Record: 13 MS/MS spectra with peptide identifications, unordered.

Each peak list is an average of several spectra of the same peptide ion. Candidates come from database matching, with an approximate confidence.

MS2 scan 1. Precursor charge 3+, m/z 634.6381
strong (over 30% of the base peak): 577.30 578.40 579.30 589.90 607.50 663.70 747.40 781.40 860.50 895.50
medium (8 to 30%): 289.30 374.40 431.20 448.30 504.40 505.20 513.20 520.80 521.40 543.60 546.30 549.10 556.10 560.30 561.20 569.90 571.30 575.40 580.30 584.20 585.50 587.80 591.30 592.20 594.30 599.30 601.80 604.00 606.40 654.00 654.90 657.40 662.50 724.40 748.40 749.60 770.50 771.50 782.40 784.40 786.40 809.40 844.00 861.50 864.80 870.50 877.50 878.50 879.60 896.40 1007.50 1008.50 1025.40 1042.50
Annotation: y5+ 577.30; y5++ 289.30; y6+ +M[Oxidation] 724.40; y7+ +G 781.40; y8+ +N 895.50; y9+ +F 1042.50; y12++ +PAL 662.50; b5+ 579.30; b7+ +PA 747.40; b7++ 374.40; b8+ +L 860.50; b9+ +F 1007.50; b9++ 504.40; b11++ +NG 589.90; b12++ +M[Oxidation] 663.70; y5-NH3+ 560.30; y8++ or b4-H2O+ 448.30; b10++ or b5-H2O+ 561.20; b5+ isotope 580.30; b7+ isotope 748.40; y7+ isotope 782.40; b8+ isotope 861.50; y8+ isotope 896.40; b9+ isotope 1008.50
Best match: HAEQLPALFNGM[Oxidation]PM[Oxidation]GTR
Estimated confidence: confident
Lower-ranked matches: none
Modified residues: oxidation on M12 and oxidation on M14; Bonds covered: 7 of 16; From protein: Acetylglutamate kinase (argB, P0A6C8); Order not fixed by the main ion series: H1-L5, P6-A7, P13-R17

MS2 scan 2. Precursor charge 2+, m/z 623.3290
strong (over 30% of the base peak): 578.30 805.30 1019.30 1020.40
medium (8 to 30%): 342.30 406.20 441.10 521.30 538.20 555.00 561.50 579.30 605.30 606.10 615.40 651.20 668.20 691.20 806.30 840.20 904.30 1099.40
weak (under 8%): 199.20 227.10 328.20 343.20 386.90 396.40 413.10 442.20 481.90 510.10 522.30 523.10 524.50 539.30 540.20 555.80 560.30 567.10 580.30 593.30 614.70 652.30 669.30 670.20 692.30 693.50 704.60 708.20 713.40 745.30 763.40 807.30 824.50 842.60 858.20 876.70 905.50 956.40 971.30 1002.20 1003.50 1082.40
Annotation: y3+ +MQK 406.20; y4+ +D 521.30; y5+ +G 578.30; y6+ +L 691.20; y7+ +N 805.30; y8+ +V 904.30; y9+ +D 1019.30; b2+ +LI 227.10; b3+ +D 342.30; b4+ +V 441.10; b5+ +N 555.00; b6+ +L 668.20; b8+ +GD 840.20; b9+ +M 971.30; b10+ +Q 1099.40; b5-NH3+ 538.20; b6-NH3+ 651.20; b7-NH3+ 708.20; b10-NH3+ 1082.40; a4+ 413.10; y4+ isotope 522.30; y5+ isotope 579.30; b6-NH3+ isotope 652.30; b6+ isotope 669.30; y6+ isotope 692.30; y7+ isotope 806.30; y9+ isotope 1020.40
Best match: LIDVNLGDMQK
Estimated confidence: confident
Lower-ranked matches: none
Modified residues: none; Bonds covered: 9 of 10; From protein: Universal stress protein A (uspA, P0AED0); Order not fixed by the main ion series: none

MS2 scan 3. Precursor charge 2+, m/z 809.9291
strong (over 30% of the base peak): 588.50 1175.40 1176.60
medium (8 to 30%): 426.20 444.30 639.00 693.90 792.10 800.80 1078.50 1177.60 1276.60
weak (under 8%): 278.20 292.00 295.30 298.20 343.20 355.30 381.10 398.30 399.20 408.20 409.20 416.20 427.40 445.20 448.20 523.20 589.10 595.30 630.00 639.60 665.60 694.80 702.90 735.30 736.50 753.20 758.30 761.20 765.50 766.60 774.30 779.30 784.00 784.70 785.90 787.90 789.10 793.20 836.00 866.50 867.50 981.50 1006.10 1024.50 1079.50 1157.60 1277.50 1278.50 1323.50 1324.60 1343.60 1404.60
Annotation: y5+ 595.30; y7+ +GI 765.50; y8+ +T 866.50; y10+ +PD 1078.50; y11+ +P 1175.40; y11++ 588.50; y12+ +T 1276.60; y12++ 639.00; b5+ 444.30; y11-H2O+ 1157.60; y14-H2O++ 693.90; b5-H2O+ 426.20; b6-H2O+ 523.20; b8-H2O+ 735.30; a5+ 416.20; parent-H2O++ 800.80; b5-H2O+ isotope 427.40; b5+ isotope 445.20; y7+ isotope 766.60; y8+ isotope 867.50; y10+ isotope 1079.50; y11+ isotope 1176.60; y12+ isotope 1277.50
Best match: LTGATPPDTGIFGIMK
Estimated confidence: confident
Lower-ranked matches: none
Modified residues: none; Bonds covered: 6 of 15; From protein: Sulfate transporter CysZ (cysZ, P0A6J3); Order not fixed by the main ion series: L1-A4, P7-D8, G10-I11, F12-K16

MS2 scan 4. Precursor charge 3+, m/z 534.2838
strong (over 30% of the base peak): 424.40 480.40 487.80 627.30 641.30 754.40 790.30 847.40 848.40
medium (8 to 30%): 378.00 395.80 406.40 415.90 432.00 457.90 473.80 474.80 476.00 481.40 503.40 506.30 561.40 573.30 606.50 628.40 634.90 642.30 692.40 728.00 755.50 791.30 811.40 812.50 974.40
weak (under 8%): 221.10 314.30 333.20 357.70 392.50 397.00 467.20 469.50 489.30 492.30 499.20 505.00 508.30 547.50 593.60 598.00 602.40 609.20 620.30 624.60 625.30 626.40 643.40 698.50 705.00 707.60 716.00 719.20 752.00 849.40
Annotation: y3+ +DAK 333.20; y5+ +FF 627.30; y5++ 314.30; y6+ +Y 790.30; y6++ 395.80; y7+ +G 847.40; y7++ 424.40; b7+ 641.30; b8+ +L 754.40; b8++ 378.00; b9+ +G 811.40; b9++ 406.40; b10+ +Y 974.40; b10++ 487.80; b11++ +F 561.40; b12++ +F 634.90; b13++ +D 692.40; y5-H2O+ 609.20; y4+ or y8++ 480.40; b14++ or y14-H2O++ 728.00; y5+ isotope 628.40; b7+ isotope 642.30; b8+ isotope 755.50; y6+ isotope 791.30; b9+ isotope 812.50; y7+ isotope 848.40
Best match: KGAVGDILGYFFDAK
Estimated confidence: confident
Lower-ranked matches: none
Modified residues: none; Bonds covered: 7 of 14; From protein: Transcriptional regulator LsrR (lsrR, P76141); Order not fixed by the main ion series: K1-I7, A14-K15

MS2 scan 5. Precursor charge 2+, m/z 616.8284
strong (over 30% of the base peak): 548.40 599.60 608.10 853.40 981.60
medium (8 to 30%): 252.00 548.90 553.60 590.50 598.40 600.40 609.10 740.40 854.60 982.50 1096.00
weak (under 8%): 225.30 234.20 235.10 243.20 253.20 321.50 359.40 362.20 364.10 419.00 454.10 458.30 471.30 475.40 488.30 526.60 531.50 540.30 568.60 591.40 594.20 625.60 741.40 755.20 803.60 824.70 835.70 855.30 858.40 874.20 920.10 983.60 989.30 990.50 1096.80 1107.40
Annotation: y3+ +IAR 359.40; y4+ +E 488.30; y6+ +DH 740.40; y7+ +L 853.40; y8+ +K 981.60; y9++ +N 548.40; b2+ +HN 252.00; y4-NH3+ 471.30; b2-H2O+ 234.20; b2-NH3+ 235.10; b4-H2O+ 475.40; b5-H2O+ 590.50; parent-H2O++ 608.10; y6+ isotope 741.40; y7+ isotope 854.60; y8+ isotope 982.50
Best match: HNKLDHEIAR
Estimated confidence: confident
Lower-ranked matches: none
Modified residues: none; Bonds covered: 6 of 9; From protein: Uncharacterized protein YdcH (ydcH, P0ACW6); Order not fixed by the main ion series: D5-H6, I8-R10

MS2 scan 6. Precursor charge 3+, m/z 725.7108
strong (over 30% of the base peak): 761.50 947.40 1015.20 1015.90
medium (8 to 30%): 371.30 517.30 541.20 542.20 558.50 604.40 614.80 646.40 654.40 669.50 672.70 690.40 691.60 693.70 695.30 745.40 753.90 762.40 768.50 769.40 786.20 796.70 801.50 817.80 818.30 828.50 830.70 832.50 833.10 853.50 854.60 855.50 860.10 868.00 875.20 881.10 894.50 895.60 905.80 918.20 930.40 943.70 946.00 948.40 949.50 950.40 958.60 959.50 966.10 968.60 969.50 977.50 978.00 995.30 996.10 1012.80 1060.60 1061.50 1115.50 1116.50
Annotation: y4+ 517.30; y5+ +E 646.40; y6+ +D 761.50; y7+ +A 832.50; y8+ +D 947.40; y9+ +I 1060.60; y10++ +F 604.40; y13++ +VSL 753.90; y18++ 996.10; b7+ 669.50; b8+ +V 768.50; b9+ +S 855.50; b10+ +L 968.60; b11++ +F 558.50; b13++ +ID 672.70; b18++ 958.60; b19++ +I 1015.20; b4+ or y3-NH3+ 371.30; y6+ isotope 762.40; b8+ isotope 769.40; y8+ isotope 948.40; b10+ isotope 969.50; y9+ isotope 1061.50
Best match: LADAGIQVSLFIDADEEQIK
Estimated confidence: confident
Lower-ranked matches: none
Modified residues: none; Bonds covered: 13 of 19; From protein: Pyridoxine 5'-phosphate synthase (pdxJ, P0A794); Order not fixed by the main ion series: L1-A2, D3-Q7, E17-Q18

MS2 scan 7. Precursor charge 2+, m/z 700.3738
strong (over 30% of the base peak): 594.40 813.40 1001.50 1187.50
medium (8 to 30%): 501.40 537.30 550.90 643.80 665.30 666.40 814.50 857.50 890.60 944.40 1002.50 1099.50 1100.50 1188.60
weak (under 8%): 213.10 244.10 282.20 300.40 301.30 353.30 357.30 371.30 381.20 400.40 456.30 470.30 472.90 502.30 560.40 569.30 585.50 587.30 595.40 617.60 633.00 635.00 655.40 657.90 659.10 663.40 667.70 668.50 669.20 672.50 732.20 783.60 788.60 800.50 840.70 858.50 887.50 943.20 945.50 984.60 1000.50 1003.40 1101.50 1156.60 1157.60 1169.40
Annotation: y2+ +PK 244.10; y3+ +G 301.30; y5+ +HV 537.30; y6+ +E 666.40; y7+ +F 813.40; y8+ +M 944.40; y9+ +G 1001.50; y9++ 501.40; y10+ +V 1100.50; y10++ 550.90; y11+ +S 1187.50; y11++ 594.40; y12++ +V 643.80; b2+ +IV 213.10; b5+ +SVG 456.30; b6+ +M 587.30; b9+ +FEH 1000.50; b10+ +V 1099.50; b11+ +G 1156.60; b3-H2O+ 282.20; b4-H2O+ 381.20; b6-H2O+ 569.30; a4+ 371.30; y7+ isotope 814.50; y8+ isotope 945.50; y9+ isotope 1002.50; y10+ isotope 1101.50; b11+ isotope 1157.60; y11+ isotope 1188.60
Best match: IVSVGMFEHVGPK
Estimated confidence: confident
Lower-ranked matches: none
Modified residues: none; Bonds covered: 11 of 12; From protein: Cyclopropane-fatty-acyl-phospholipid synthase (cfa, P0A9H7); Order not fixed by the main ion series: P12-K13

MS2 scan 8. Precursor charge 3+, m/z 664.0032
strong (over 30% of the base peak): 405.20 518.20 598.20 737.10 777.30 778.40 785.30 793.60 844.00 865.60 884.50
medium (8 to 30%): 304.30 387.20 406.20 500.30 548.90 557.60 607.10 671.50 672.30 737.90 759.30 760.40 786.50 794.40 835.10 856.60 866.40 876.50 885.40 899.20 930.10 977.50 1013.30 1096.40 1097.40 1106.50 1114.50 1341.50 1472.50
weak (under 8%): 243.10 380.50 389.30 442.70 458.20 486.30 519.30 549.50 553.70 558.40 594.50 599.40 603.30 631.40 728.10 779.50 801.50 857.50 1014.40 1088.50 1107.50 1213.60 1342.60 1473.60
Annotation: y2+ +ER 304.30; y3+ +T 405.20; y4+ +L 518.20; y6+ +QM 777.30; y6++ 389.30; y7+ +V 876.50; y8+ +T 977.50; y9+ +E 1106.50; y9++ 553.70; y10++ +V 603.30; b2+ +IE 243.10; b5+ +GGE 486.30; b7+ +WL 785.30; b8+ +V 884.50; b8++ 442.70; b9+ +E 1013.30; b10+ +T 1114.50; b10++ 557.60; b11+ +V 1213.60; b11++ 607.10; b12+ +Q 1341.50; b12++ 671.50; b13+ +M 1472.50; b13++ 737.10; b14++ +L 793.60; b15++ +T 844.00; y3-H2O+ 387.20; y4-H2O+ 500.30; y6-H2O+ 759.30; y9-H2O+ 1088.50; y15-H2O++ 865.60; y16-H2O++ 930.10; b10-H2O+ 1096.40; b10-H2O++ 548.90; b11-H2O++ 598.20; b15-H2O++ 835.10; a5+ 458.20; y3+ isotope 406.20; y4+ isotope 519.30; y6+ isotope 778.40; b8+ isotope 885.40; b9+ isotope 1014.40; b10-H2O+ isotope 1097.40; y9+ isotope 1107.50; b12+ isotope 1342.60; b13+ isotope 1473.60
Best match: IEGGEWLVETVQMLTER
Estimated confidence: confident
Lower-ranked matches: none
Modified residues: none; Bonds covered: 11 of 16; From protein: 3-methyl-2-oxobutanoate hydroxymethyltransferase (panB, P31057); Order not fixed by the main ion series: I1-E2, G3-E5, W6-L7, E16-R17

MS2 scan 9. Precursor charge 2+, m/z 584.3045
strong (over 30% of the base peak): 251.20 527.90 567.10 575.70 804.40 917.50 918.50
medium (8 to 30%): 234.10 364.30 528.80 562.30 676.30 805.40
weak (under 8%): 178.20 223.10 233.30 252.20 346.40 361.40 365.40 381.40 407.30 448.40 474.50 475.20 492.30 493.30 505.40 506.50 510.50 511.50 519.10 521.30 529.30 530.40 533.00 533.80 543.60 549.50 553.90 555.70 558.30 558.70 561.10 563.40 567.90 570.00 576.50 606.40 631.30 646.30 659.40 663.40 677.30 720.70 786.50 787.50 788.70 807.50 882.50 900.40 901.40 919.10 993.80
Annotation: y3+ +SWR 448.40; y4+ +G 505.40; y5+ +G 562.30; y6+ +N 676.30; y7+ +Q 804.40; y8+ +L 917.50; y9++ +H 527.90; b2+ +LH 251.20; b3+ +L 364.30; b4+ +Q 492.30; b5+ +N 606.40; b6+ +G 663.40; y6-NH3+ 659.40; y8-NH3+ 900.40; b2-NH3+ 234.10; b3-H2O+ 346.40; b4-NH3+ 475.20; a2+ 223.10; parent-H2O++ 575.70; b3+ isotope 365.40; y4+ isotope 506.50; y5+ isotope 563.40; y6+ isotope 677.30; y7+ isotope 805.40; y8-NH3+ isotope 901.40; y8+ isotope 918.50
Best match: LHLQNGGSWR
Estimated confidence: confident
Lower-ranked matches: none
Modified residues: none; Bonds covered: 7 of 9; From protein: D-mannonate oxidoreductase (uxuB, P39160); Order not fixed by the main ion series: S8-R10

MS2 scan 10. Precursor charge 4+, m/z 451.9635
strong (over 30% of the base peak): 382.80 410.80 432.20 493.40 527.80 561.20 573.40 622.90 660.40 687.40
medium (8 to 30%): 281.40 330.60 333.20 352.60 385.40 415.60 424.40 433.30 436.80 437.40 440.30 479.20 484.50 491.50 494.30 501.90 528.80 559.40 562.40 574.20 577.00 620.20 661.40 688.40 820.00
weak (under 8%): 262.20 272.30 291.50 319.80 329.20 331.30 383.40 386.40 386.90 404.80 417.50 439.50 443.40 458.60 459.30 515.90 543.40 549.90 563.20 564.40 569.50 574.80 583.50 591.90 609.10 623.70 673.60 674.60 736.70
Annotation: y2+ +DK 262.20; y3+ +A 333.20; y4+ +V 432.20; y5+ +E 561.20; y5++ 281.40; y6+ +V 660.40; y7++ +C[Carbamidomethyl] 410.80; b7++ 436.80; b8++ +L 493.40; b9++ +C[Carbamidomethyl] 573.40; b9+++ 382.80; b10++ +V 622.90; b11++ +E 687.40; b8-H2O++ 484.50; y4+ isotope 433.30; y6+ isotope 661.40
Best match: HAHYFDTLC[Carbamidomethyl]VEVADK
Estimated confidence: confident
Lower-ranked matches: none
Modified residues: carbamidomethylation on C9; Bonds covered: 7 of 14; From protein: Glycine dehydrogenase (decarboxylating) (gcvP, P33195); Order not fixed by the main ion series: H1-T7, D14-K15

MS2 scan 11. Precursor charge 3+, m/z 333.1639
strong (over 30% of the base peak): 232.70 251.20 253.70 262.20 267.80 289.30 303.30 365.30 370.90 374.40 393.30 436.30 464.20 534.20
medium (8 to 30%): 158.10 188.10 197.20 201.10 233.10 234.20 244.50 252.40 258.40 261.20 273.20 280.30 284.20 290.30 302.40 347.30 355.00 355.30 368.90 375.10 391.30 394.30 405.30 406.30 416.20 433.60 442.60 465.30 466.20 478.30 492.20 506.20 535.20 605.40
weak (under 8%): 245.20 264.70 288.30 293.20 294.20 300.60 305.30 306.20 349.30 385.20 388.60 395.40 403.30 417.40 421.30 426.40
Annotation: y2+ +DK 262.20; y3+ +M 393.30; y4+ +A 464.20; y4++ 232.70; y7++ +PGE 374.40; b2+ +IH 251.20; b4+ +PG 405.30; b5++ +E 267.80; b6+ +A 605.40; b6++ 303.30; b7++ +M 368.90; b8++ +D 426.40; y2-NH3+ 245.20; b6-H2O++ 294.20; y3+ isotope 394.30; b4+ isotope 406.30; y4+ isotope 465.30
Best match: IHPGEAMDK
Estimated confidence: confident
Lower-ranked matches: none
Modified residues: none; Bonds covered: 6 of 8; From protein: Glutamine synthetase (glnA, P0A9C5); Order not fixed by the main ion series: I1-H2, P3-G4

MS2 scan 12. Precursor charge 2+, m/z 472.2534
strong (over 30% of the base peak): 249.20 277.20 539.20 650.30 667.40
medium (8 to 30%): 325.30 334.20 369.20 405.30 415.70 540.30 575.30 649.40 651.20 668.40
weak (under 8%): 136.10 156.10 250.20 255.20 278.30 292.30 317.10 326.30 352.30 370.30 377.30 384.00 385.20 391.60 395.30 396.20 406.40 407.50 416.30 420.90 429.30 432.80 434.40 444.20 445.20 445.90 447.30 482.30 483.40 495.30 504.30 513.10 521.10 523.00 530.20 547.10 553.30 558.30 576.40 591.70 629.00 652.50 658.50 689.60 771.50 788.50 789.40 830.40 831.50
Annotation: y1+ +H 156.10; y2+ +V 255.20; y3+ +N 369.20; y4+ +I 482.30; y5+ +G 539.20; y6+ +Q 667.40; y6++ 334.20; y7+ +Y 830.40; y7++ 415.70; b2+ +LY 277.20; b3+ +Q 405.30; b5+ +GI 575.30; b7+ +NV 788.50; y6-H2O+ 649.40; y6-NH3+ 650.30; b4-H2O+ 444.20; b4-NH3+ 445.20; b5-NH3+ 558.30; a2+ 249.20; imm(Y) 136.10; y3+ isotope 370.30; b3+ isotope 406.40; y4+ isotope 483.40; y5+ isotope 540.30; b5+ isotope 576.40; y6-NH3+ isotope 651.20; y6+ isotope 668.40; b7+ isotope 789.40; y7+ isotope 831.50
Best match: LYQGINVH
Estimated confidence: confident
Lower-ranked matches: none
Modified residues: none; Bonds covered: 7 of 7; From protein: Glycerol-3-phosphate acyltransferase (plsB, P0A7A7); Order not fixed by the main ion series: none

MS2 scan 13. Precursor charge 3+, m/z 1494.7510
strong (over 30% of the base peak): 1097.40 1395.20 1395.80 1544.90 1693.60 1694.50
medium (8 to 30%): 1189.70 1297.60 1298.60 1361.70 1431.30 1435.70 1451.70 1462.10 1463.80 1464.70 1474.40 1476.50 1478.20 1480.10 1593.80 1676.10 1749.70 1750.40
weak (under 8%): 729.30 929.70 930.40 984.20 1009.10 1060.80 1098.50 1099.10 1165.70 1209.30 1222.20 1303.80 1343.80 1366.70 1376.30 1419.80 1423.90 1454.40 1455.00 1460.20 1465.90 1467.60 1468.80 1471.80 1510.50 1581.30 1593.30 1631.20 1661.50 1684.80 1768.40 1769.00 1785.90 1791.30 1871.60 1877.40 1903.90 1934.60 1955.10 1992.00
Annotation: y6+ 729.30; y12+ 1297.60; y25++ 1395.20; y26++ +I 1451.70; y28++ +AD 1544.90; y32++ 1749.70; b10+ 984.20; b11+ +L 1097.40; b19+ 1903.90; b30++ 1593.30; b36++ 1877.40; b34-H2O++ 1768.40; y31++ or b17+ 1693.60; b11+ isotope 1098.50; y12+ isotope 1298.60
Best match: IAPASMEVNALPSIADIPLYDADVQQEEGFPATVEALAEQIR
Estimated confidence: probable
Lower-ranked matches: none
Modified residues: none; Bonds covered: 8 of 41; From protein: Quinone reductase (chrR, P0AGE6); Order not fixed by the main ion series: I1-A10, P12-I14, A15-D16, P18-L19, Y20-F30, P31-A36, L37-R42

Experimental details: The specimen is from Escherichia coli. Precursors were fragmented using CID. The fragment scans are low resolution (about ±0.5 m/z).